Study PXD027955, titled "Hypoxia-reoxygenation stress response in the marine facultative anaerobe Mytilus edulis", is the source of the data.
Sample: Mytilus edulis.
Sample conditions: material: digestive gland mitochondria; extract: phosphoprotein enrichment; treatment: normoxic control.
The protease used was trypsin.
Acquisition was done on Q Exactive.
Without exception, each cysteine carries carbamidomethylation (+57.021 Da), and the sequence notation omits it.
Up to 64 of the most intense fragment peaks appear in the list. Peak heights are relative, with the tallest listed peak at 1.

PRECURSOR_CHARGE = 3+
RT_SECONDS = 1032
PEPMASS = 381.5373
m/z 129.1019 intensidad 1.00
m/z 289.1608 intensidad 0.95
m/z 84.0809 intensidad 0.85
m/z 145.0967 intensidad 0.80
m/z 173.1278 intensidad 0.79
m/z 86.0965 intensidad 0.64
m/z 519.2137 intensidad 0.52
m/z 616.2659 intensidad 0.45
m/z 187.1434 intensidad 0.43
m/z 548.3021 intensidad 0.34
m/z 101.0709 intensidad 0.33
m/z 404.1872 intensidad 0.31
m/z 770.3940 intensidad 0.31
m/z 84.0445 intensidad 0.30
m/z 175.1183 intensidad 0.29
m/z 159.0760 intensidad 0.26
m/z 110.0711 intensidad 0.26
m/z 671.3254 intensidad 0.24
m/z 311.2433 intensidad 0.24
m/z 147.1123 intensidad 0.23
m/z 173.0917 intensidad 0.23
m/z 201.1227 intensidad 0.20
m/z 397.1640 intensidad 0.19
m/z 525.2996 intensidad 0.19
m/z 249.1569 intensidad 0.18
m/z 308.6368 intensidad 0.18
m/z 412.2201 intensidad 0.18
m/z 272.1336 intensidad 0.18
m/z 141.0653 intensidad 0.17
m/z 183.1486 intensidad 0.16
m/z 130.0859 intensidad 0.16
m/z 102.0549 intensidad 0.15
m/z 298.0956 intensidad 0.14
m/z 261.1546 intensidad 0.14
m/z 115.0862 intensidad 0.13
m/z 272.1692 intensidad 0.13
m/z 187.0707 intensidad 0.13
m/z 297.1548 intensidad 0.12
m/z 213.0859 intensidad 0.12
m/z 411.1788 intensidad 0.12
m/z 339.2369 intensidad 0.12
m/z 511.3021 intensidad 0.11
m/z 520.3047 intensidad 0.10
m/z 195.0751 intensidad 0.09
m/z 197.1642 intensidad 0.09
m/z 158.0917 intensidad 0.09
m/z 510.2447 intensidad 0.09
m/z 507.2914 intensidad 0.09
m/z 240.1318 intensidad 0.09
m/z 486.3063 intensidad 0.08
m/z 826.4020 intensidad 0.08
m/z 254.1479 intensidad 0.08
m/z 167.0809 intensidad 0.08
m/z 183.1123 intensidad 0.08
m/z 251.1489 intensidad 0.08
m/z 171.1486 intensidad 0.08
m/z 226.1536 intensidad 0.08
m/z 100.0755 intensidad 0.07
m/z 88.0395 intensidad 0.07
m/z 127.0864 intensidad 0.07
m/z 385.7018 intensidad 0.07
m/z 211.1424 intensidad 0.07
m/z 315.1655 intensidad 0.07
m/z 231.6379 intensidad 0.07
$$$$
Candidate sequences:
- TATVVCHINK - secure
PTMs: only the fixed ones
Formula: C48H83N15O15S
Share of listed intensity explained: 37%
Protein: SLC8A (MEDL_55298, A0A8S3ULF6)
Order not fixed by the main ion series: T1-A2, T3-V4, H7-I8
Explained peaks: imm K-NH3 at 84.08, imm L/I at 86.10, imm H at 110.07, y1-H2O at 129.10, y1-NH3 at 130.09, a2 at 145.10, y1 at 147.11, b2 at 173.09, y2 at 261.15, y6^2 at 385.70, internal-VCH at 397.16, internal-CHI at 411.18, internal-VCHI at 510.24, y4 at 511.30, y5 at 671.33, y6 at 770.39